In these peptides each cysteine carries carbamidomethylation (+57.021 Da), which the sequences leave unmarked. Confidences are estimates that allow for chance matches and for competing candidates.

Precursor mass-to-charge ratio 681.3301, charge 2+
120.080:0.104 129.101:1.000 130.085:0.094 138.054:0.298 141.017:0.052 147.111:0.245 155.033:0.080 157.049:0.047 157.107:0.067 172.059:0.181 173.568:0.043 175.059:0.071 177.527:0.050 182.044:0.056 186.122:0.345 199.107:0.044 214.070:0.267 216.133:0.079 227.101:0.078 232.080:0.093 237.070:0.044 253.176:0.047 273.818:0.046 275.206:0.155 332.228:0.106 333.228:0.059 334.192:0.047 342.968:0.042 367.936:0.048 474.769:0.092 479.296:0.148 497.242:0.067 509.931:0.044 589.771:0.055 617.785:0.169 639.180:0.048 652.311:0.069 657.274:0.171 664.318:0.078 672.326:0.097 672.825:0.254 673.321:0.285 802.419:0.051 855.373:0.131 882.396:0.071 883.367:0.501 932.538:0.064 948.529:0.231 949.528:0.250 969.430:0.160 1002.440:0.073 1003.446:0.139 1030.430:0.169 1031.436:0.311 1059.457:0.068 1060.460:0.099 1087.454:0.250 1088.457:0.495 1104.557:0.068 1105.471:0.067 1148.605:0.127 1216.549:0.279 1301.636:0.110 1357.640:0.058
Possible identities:
1. RPNECPEFGKK | very strong
Modified residues: only the fixed ones | Matched intensity: 42% | Taxon: Flavobacterium johnsoniae | Stretches of unproven order: R1-E4, P6-E7
What each peak is:
120.080 → imm(F)
129.101 → y1-H2O
130.085 → y1-NH3
147.111 → y1
275.206 → y2
332.228 → y3
479.296 → y4
497.242 → b4
657.274 → b5
672.326 → prec-H2O++
672.825 → prec-NH3++
673.321 → prec-NH3++ M+1
855.373 → a7
883.367 → b7
1002.440 → a8
1030.430 → b8
1059.457 → a9
1087.454 → b9

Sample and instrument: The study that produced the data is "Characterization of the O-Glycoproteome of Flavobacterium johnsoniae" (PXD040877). The sample was sourced from Flavobacterium johnsoniae UW101. Conditions of this sample: strain: UW101; material: soluble fraction; extract: SDS-PAGE gel bands, trypsin digest. Enzyme: trypsin. MS instrument: Orbitrap Fusion Lumos.